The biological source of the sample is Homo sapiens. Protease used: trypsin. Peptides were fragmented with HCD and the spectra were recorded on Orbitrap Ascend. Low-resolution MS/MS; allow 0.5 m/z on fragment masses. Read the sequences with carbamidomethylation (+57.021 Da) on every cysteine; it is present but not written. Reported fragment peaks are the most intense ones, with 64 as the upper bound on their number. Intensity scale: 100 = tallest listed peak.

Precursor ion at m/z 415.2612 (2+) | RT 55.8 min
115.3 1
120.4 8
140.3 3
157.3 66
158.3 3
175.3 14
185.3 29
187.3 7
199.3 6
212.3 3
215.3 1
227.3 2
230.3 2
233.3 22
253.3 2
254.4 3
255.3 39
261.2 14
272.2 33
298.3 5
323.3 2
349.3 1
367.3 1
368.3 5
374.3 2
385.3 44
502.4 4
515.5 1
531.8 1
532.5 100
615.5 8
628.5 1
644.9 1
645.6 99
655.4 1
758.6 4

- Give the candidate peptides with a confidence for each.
  LAISFLR[+10.0083], high, 98%

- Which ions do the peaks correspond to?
  532.5: y(4), 645.6: y(5) +I, 385.3: b(4), 368.3: b(4)-NH3, 157.3: a(2), 185.3: y(1) or b(2), 120.4: F immonium

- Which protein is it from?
  Endothelial PAS domain-containing protein 1 (EPAS1, Q99814), residues 59 to 65.

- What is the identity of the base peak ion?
  The ion observed at m/z 532.5 is y(4). It represents the last 4 residues (SFLR), charge 1+.

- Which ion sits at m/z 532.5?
  The m/z 532.5 peak is y(4), meaning the last 4 residues (SFLR), charge 1+.

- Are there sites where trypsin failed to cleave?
  Missed cleavages: none.